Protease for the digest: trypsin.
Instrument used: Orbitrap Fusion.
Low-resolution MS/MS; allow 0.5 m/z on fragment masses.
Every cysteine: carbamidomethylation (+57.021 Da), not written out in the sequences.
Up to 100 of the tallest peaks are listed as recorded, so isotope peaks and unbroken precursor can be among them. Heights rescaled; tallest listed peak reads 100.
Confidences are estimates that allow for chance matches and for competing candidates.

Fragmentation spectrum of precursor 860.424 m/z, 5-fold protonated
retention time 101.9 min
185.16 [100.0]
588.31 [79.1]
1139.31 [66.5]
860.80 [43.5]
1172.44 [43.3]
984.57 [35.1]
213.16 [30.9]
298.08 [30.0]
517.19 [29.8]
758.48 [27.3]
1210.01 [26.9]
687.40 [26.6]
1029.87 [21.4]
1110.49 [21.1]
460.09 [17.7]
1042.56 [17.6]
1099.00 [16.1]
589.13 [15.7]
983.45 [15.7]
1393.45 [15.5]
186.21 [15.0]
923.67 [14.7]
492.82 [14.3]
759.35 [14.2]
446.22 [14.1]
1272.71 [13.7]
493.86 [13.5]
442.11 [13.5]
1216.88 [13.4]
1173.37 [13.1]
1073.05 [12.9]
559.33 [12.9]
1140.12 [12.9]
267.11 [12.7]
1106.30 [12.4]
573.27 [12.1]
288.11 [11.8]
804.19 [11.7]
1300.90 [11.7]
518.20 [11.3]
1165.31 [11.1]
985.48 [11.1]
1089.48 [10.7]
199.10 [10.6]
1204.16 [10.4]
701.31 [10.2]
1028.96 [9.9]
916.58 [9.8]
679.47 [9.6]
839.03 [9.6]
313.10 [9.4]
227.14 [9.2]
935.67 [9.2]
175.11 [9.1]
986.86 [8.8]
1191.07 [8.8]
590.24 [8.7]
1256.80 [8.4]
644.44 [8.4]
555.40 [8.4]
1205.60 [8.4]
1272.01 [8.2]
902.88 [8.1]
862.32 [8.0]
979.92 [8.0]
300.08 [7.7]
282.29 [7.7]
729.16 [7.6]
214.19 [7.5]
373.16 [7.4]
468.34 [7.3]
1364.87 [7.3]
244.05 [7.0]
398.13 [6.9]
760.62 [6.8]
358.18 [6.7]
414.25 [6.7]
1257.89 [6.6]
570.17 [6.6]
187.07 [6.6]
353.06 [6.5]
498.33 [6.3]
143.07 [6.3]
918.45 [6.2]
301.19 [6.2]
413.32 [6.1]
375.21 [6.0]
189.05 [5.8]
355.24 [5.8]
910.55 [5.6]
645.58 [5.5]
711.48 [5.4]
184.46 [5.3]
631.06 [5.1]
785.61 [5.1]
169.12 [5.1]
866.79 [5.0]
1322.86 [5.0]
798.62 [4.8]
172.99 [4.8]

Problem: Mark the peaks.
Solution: 175.11 y1 +R; 375.21 y3 +AE; 446.22 y4 +A; 517.19 y5 +A; 588.31 y6 +A; 687.40 y7 +V; 758.48 y8 +A; 984.57 y10 +PE; 492.82 y10^2+; 1106.30 y20^2+; 1256.80 y23^2+ +ADD; 1364.87 y25^2+ +ES; 1393.45 y26^2+ +G; 1139.31 y31^3+; 213.16 b2 +LV; 986.86 b19^2+; 358.18 y3-NH3; 468.34 b5-H2O; 185.16 a2; 518.20 y5 13C; 589.13 y6 13C; 759.35 y8 13C; 985.48 y10 13C

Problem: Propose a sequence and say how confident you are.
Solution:
#1 LVGDTGEIVSIEHYGESADDKTLFREFGFTPEAVAAAAER (prob. 98%)